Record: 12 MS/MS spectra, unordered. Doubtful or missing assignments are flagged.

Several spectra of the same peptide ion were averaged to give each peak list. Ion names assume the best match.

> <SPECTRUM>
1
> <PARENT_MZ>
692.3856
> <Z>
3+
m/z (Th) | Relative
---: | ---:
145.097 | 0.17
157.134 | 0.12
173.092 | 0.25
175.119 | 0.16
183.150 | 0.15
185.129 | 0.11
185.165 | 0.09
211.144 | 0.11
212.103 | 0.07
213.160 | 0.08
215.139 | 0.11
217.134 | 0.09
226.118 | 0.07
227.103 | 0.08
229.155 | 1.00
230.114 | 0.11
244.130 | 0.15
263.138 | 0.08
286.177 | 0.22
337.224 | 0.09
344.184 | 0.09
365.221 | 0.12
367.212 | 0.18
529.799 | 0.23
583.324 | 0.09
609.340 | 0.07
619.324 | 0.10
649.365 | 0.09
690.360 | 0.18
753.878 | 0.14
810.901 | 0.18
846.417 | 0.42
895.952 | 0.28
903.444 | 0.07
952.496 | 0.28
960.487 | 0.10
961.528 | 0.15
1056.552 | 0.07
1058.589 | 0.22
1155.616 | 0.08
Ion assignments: 157.134 a2, 185.129 b2, 529.799 y9++, 961.528 y8, 1058.589 y9
Top hit: ALAAFIITSEPPSLFEQLK
Assignment confidence: 60%
Next best: another sequence or form (40%)

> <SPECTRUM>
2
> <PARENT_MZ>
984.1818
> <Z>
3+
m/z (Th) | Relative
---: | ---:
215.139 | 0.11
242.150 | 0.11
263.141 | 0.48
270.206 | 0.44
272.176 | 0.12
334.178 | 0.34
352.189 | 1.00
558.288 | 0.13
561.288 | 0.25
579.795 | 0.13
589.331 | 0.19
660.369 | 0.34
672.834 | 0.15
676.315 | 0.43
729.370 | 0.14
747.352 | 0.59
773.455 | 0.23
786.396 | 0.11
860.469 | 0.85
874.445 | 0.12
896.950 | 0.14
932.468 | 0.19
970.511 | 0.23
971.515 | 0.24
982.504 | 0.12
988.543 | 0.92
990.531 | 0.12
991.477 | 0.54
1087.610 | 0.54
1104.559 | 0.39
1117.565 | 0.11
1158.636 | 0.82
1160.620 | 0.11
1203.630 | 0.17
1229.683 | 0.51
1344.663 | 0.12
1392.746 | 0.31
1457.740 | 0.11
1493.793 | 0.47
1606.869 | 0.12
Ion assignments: 215.139 internal-IT, 242.150 internal-AAV, 263.141 internal-YV, 558.288 b5, 579.795 b11++, 589.331 y5, 660.369 y6, 672.834 b12++, 729.370 b13++, 773.455 y7, 896.950 b16++, 932.468 b17++, 971.515 y9-NH3, 988.543 y9, 1087.610 y10, 1158.636 y11, 1229.683 y12, 1344.663 b12, 1392.746 y13, 1457.740 b13, 1493.793 y14, 1606.869 y15
Top hit: ADKKDPSGPYVWITYAAVQSLATALER
Assignment confidence: 99%
Elemental formula: C134H208N34O41 | Monoisotopic mass: 2949.5236 Da | Explained intensity: 52% | Bonds covered: 12 of 26 | Source protein: Leucine-specific-binding protein (livK, P04816) | Species: Escherichia coli | Order not shown by the fragments: A1-D5, P6-V11, Q19-S20, T23-R27

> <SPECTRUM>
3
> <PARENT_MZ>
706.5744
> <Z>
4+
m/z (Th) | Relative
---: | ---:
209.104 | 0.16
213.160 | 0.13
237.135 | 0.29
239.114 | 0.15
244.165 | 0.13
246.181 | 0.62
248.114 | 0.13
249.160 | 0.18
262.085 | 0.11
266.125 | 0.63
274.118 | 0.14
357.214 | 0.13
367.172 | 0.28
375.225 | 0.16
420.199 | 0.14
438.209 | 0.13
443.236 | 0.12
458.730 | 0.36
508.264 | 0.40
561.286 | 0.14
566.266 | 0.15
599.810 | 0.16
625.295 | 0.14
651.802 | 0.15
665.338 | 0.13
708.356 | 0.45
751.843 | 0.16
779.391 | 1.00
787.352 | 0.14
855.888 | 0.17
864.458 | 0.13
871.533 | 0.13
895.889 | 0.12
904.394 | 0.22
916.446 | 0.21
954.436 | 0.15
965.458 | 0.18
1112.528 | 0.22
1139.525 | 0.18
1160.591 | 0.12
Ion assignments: 209.104 internal-HA, 237.135 internal-VH, 239.114 internal-HT, 246.181 y2, 248.114 b3-H2O, 266.125 b3, 357.214 y3-H2O, 367.172 b4, 375.225 y3, 420.199 b5-H2O, 438.209 b5, 458.730 y8++, 508.264 y9++, 561.286 y5, 566.266 b6, 651.802 y12++, 665.338 b7, 708.356 y6, 751.843 y14++, 779.391 y7, 787.352 y15++, 855.888 y16++, 895.889 b17-H2O++, 916.446 y8, 1112.528 y10-H2O
Top hit: AGHTAQVN(+0.98)WFHAAEN(+0.98)GDVHAFADEVK
Assignment confidence: 99%
Elemental formula: C125H175N35O41 | Monoisotopic mass: 2822.2685 Da | Explained intensity: 75% | Bonds covered: 16 of 25 | Source protein: Flavohemoprotein (hmp, P24232) | Species: Escherichia coli | Order not shown by the fragments: A1-H3, N8-F10, A13-E14, N15-D17, A22-D23, V25-K26

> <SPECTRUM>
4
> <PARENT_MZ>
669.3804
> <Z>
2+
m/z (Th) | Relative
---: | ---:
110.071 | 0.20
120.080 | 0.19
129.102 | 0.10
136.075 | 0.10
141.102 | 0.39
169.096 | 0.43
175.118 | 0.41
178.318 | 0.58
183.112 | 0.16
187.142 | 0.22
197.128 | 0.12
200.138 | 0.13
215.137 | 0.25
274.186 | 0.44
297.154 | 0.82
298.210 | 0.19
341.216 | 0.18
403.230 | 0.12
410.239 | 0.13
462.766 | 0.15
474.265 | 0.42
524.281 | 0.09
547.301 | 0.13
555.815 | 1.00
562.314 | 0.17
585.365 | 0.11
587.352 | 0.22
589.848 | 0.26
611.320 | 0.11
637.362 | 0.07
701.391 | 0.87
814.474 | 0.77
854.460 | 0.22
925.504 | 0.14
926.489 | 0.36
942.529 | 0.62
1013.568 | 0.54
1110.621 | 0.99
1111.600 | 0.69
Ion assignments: 141.102 internal-PA-CO, 169.096 internal-PA, 175.118 y1, 197.128 internal-VP, 200.138 a3, 274.186 y2, 297.154 internal-PAQ, 341.216 internal-INI, 403.230 y3, 410.239 internal-PAQI, 462.766 y8-H2O++, 474.265 y4, 524.281 b6, 547.301 y10-NH3++, 555.815 y10++, 587.352 y5, 637.362 b7, 701.391 y6, 814.474 y7, 925.504 y8-NH3, 942.529 y8, 1013.568 y9, 1110.621 y10
Top hit: AGVPAQINIAEVR
Assignment confidence: 99%
Elemental formula: C58H100N18O18 | Monoisotopic mass: 1336.7463 Da | Explained intensity: 70% | Bonds covered: 10 of 12 | Source protein: Small ribosomal subunit protein uS3 (rpsC, P0A7V3) | Species: Escherichia coli | Order not shown by the fragments: A1-V3

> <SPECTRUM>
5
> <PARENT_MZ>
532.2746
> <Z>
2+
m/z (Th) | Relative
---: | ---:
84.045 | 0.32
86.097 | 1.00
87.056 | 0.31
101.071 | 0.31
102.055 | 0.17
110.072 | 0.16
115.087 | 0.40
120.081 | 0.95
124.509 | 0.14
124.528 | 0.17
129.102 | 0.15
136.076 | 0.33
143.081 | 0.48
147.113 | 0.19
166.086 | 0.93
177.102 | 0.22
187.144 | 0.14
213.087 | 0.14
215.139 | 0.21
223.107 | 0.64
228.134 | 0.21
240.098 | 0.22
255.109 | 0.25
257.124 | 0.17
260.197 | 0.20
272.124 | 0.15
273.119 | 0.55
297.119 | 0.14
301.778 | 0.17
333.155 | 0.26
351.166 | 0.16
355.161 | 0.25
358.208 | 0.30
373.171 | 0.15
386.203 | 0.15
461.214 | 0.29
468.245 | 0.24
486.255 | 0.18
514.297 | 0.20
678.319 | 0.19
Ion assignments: 84.045 imm. E-H2O, 86.097 imm. L/I, 101.071 imm. Q, 102.055 imm. E, 115.087 a2, 120.081 imm. F, 143.081 b2, 166.086 y1, 187.144 internal-TL-CO, 215.139 internal-TL, 223.107 y2, 228.134 internal-VQ, 257.124 internal-QQ, 272.124 b3, 333.155 y3-H2O, 351.166 y3, 355.161 b4-H2O, 373.171 b4, 461.214 y4-H2O, 468.245 b5-H2O, 486.255 b5
Top hit: AAETLVQQGF
Assignment confidence: 99%
Elemental formula: C47H74N12O16 | Monoisotopic mass: 1062.5346 Da | Explained intensity: 64% | Bonds covered: 7 of 9 | Source protein: Thiazole synthase (thiG, P30139) | Species: Escherichia coli | Order not shown by the fragments: V6-Q7

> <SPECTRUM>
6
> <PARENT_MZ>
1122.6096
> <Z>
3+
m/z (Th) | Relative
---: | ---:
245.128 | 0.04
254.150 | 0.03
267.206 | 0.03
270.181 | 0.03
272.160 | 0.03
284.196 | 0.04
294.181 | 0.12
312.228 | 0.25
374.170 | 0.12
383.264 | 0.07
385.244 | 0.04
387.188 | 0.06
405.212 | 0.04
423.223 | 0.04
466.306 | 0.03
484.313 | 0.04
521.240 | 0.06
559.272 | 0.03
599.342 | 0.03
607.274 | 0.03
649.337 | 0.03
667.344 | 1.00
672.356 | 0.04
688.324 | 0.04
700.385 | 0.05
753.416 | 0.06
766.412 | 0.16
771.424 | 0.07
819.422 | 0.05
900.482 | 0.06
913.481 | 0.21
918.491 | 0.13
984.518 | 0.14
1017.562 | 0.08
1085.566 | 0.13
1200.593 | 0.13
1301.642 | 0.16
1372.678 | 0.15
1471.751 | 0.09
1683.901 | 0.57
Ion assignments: 245.128 internal-PF, 254.150 internal-VAT-H2O, 270.181 internal-VVA, 272.160 internal-VAT, 294.181 y2, 312.228 internal-LVV, 374.170 internal-PFE, 383.264 internal-LVVA, 387.188 internal-VATD, 405.212 y3-H2O, 423.223 y3, 521.240 internal-PFEF, 649.337 y5-H2O, 667.344 y5, 766.412 y6, 913.481 y7, 984.518 y8, 1085.566 y9, 1200.593 y10, 1301.642 y11, 1372.678 y12, 1471.751 y13, 1683.901 y15
Top hit: AALTLAFAVSSHAADKKLVVATDTAFVPFEFK
Assignment confidence: 90%
Elemental formula: C158H245N37O44 | Monoisotopic mass: 3364.8071 Da | Explained intensity: 82% | Bonds covered: 12 of 31 | Source protein: Glutamine-binding periplasmic protein (glnH, P0AEQ3) | Species: Escherichia coli | Order not shown by the fragments: A1-K17, L18-V19, P28-F29, F31-K32

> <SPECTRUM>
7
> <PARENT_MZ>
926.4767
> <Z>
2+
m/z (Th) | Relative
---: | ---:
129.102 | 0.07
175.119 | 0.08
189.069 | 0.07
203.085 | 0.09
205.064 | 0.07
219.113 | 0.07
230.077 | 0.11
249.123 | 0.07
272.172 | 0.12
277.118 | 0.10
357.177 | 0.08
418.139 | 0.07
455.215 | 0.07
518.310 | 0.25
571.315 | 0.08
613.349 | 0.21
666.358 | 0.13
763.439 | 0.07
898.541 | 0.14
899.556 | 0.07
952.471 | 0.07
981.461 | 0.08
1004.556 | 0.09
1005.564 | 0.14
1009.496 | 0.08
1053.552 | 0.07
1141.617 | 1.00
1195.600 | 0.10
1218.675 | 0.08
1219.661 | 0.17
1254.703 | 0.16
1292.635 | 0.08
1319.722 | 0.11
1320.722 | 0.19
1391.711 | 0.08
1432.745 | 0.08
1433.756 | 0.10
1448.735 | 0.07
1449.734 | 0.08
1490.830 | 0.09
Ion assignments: 175.119 y1, 219.113 b2, 272.172 y2, 571.315 y10++, 613.349 y5, 1141.617 y10, 1254.703 y11
Top hit: AFTN(+0.98)YLPGFNIPMLPR
Assignment confidence: 90%
Elemental formula: C88H130N20O22S | Monoisotopic mass: 1850.9389 Da | Explained intensity: 35% | Bonds covered: 6 of 15 | Source protein: Exoribonuclease 2 (rnb, P30850) | Species: Escherichia coli | Order not shown by the fragments: A1-F2, T3-Y5, P7-I11, P12-L14

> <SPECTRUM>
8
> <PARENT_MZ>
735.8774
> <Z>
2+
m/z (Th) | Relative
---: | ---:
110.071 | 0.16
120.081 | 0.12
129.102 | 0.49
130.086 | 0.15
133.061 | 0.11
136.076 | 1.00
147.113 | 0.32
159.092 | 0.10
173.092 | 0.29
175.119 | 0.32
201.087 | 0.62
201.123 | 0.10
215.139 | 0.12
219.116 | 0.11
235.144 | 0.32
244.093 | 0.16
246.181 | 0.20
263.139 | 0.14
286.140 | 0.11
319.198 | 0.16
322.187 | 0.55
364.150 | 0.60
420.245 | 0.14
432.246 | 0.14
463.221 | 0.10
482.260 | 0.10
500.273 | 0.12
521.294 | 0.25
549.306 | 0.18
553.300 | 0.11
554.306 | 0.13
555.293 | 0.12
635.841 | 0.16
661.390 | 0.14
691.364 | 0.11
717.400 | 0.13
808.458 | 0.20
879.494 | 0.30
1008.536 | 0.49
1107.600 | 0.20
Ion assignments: 120.081 imm. F, 129.102 y1-H2O, 130.086 y1-NH3, 136.076 imm. Y, 147.113 y1, 173.092 a2, 201.087 b2, 219.116 internal-AF, 235.144 internal-YV-CO, 246.181 y2, 263.139 internal-YV, 286.140 internal-GEV, 364.150 b3, 432.246 y4, 463.221 b4, 554.306 y10++, 635.841 y11++, 661.390 y6, 808.458 y7, 879.494 y8, 1008.536 y9, 1107.600 y10
Top hit: AEYVEAFTKGEVK
Assignment confidence: 99%
Elemental formula: C67H103N15O22 | Monoisotopic mass: 1469.7402 Da | Explained intensity: 68% | Bonds covered: 9 of 12 | Source protein: ATP synthase subunit alpha (atpA, P0ABB0) | Species: Escherichia coli | Order not shown by the fragments: A1-E2, T8-K9, G10-E11

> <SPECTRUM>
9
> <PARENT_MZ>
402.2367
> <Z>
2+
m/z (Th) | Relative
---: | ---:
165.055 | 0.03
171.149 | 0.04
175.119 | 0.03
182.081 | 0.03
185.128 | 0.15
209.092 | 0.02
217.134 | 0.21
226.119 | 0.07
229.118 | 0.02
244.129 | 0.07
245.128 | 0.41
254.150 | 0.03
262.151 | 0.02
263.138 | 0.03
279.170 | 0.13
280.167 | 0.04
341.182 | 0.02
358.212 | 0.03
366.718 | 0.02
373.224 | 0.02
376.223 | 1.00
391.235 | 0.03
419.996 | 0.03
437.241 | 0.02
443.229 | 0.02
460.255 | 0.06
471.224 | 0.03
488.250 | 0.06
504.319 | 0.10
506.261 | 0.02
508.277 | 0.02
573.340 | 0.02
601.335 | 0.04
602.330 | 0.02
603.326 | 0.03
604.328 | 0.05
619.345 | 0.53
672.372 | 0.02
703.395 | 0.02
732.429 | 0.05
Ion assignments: 185.128 b2, 217.134 internal-PF-CO, 229.118 internal-ID, 244.129 internal-DK, 245.128 internal-PF, 254.150 b5-H2O++, 279.170 y2, 341.182 internal-DKP, 358.212 y3-H2O, 366.718 y6++, 373.224 internal-KPF, 376.223 y3, 488.250 internal-DKPF, 504.319 y4, 508.277 b5-NH3, 601.335 y5-H2O, 602.330 y5-H2O isotope, 619.345 y5, 672.372 b6, 732.429 y6
Top hit: AIDKPFL
Assignment confidence: 99%
Elemental formula: C39H62N8O10 | Monoisotopic mass: 802.4589 Da | Explained intensity: 82% | Bonds covered: 6 of 6 | Order not shown by the fragments: none

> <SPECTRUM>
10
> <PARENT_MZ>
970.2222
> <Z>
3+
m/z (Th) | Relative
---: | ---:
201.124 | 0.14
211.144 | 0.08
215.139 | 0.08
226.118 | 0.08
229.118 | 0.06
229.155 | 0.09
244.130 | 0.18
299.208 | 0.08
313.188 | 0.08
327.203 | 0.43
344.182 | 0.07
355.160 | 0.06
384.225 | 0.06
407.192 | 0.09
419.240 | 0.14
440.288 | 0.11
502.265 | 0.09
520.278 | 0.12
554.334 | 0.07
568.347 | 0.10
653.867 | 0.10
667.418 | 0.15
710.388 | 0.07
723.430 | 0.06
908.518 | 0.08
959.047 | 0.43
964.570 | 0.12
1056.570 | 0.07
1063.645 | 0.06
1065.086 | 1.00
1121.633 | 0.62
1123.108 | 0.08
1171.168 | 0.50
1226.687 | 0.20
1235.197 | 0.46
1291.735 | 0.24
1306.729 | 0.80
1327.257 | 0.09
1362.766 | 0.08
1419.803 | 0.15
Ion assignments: 211.144 internal-LP, 299.208 a4, 313.188 internal-ALQ, 327.203 b4, 384.225 internal-AALQ, 440.288 b5, 568.347 b6, 667.418 b7, 723.430 y6, 908.518 y16++, 959.047 y17++, 964.570 y9, 1056.570 y19-NH3++, 1063.645 y10, 1065.086 y19++, 1121.633 y20++, 1171.168 y21++, 1226.687 y22-NH3++, 1235.197 y22++, 1291.735 y23++, 1327.257 y24++, 1362.766 y25++
Top hit: AIAALQVLPDTPWREALVGLAHIAVQR
Assignment confidence: 90%
Elemental formula: C133H218N38O35 | Monoisotopic mass: 2907.6447 Da | Explained intensity: 68% | Bonds covered: 12 of 26 | Order not shown by the fragments: A1-I2, P9-D10, P12-L17, G19-A21, H22-R27

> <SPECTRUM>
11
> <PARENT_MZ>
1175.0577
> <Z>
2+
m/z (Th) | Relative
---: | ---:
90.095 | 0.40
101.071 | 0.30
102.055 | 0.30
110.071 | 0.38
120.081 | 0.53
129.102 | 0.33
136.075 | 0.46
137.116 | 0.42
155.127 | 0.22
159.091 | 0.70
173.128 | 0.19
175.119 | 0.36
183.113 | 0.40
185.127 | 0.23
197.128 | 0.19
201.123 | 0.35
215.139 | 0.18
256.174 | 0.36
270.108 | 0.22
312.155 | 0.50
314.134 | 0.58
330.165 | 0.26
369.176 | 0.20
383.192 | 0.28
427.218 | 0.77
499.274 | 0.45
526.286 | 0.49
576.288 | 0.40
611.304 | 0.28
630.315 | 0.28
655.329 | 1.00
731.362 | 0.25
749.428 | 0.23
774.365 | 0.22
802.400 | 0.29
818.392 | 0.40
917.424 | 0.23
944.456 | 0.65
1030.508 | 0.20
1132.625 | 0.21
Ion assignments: 101.071 imm. Q, 102.055 imm. E, 120.081 imm. F, 159.091 imm. W, 175.119 y1, 576.288 y4, 944.456 y8
Top hit: AMAWSFVQEQVQPGVDNTWR
Assignment confidence: 60%
Next best: another sequence or form (40%)

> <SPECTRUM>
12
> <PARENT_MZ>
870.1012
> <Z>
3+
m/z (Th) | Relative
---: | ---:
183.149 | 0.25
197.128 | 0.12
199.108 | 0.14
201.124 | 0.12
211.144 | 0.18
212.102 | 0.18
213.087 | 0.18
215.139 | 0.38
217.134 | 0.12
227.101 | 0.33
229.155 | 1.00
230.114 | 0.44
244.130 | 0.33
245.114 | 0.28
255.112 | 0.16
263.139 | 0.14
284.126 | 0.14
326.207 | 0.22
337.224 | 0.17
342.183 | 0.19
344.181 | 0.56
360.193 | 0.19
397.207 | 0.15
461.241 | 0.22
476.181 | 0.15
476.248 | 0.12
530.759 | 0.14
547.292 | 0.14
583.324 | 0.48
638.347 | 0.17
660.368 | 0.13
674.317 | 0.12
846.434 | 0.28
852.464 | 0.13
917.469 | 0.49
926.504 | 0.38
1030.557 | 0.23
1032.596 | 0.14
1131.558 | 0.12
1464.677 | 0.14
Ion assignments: 230.114 y5-NH3++, 476.248 y5, 660.368 y7, 846.434 y9, 917.469 y10, 1030.557 y11
Top hit: AAPGSQAAYSN(+0.98)LAFDLLADALANASGK
Assignment confidence: 60%
Next best: another sequence or form (40%)

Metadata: The sample was sourced from Escherichia coli. Fragmentation | HCD.